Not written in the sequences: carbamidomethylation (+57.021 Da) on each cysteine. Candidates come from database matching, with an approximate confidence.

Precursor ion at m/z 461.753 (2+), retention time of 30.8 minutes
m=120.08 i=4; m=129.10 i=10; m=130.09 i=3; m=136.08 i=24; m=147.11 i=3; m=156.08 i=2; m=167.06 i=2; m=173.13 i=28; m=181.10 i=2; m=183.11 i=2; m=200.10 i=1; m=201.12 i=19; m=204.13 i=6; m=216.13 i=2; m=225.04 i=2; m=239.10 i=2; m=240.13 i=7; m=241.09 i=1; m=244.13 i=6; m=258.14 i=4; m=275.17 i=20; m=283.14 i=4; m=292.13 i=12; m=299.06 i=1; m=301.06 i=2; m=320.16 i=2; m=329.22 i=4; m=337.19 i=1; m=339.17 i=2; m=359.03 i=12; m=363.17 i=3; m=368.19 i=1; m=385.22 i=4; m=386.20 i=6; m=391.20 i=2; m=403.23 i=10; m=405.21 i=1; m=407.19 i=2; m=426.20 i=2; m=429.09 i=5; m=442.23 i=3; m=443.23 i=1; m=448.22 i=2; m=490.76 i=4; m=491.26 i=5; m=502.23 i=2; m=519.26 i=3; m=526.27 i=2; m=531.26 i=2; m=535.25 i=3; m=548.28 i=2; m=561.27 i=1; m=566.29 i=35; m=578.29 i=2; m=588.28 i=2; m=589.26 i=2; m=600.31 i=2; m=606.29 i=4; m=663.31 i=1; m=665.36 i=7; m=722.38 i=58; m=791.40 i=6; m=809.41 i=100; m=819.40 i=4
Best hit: ISGVYQAGK
Reliability: 99%
Modified residues: none | Formula: C41H67N11O13 | Theoretical neutral mass: 921.4920 Da | Intensity explained: 80% | Cleavages seen: 8 of 8 | Order not shown by the fragments: none
Annotation: {"809.41": "y8", "722.38": "y7", "566.29": "y5", "173.13": "a2", "136.08": "imm. Y", "275.17": "y3", "201.12": "b2", "292.13": "int. YQ", "403.23": "y4", "129.10": "y1-18", "240.13": "b3-18", "665.36": "y6", "791.40": "y8-18", "386.20": "y4-17", "244.13": "int. SGV", "204.13": "y2", "258.14": "b3", "385.22": "y4-18", "363.17": "int. YQA", "147.11": "y1", "130.09": "y1-17", "407.19": "int. SGVY", "320.16": "int. GVY", "448.22": "int. GVYQ", "183.11": "b2-18", "391.20": "int. VYQ", "200.10": "int. QA", "405.21": "y8^2+"}

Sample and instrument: Proteins were subjected to digestion with trypsin. Acquisition was done on Q Exactive HF.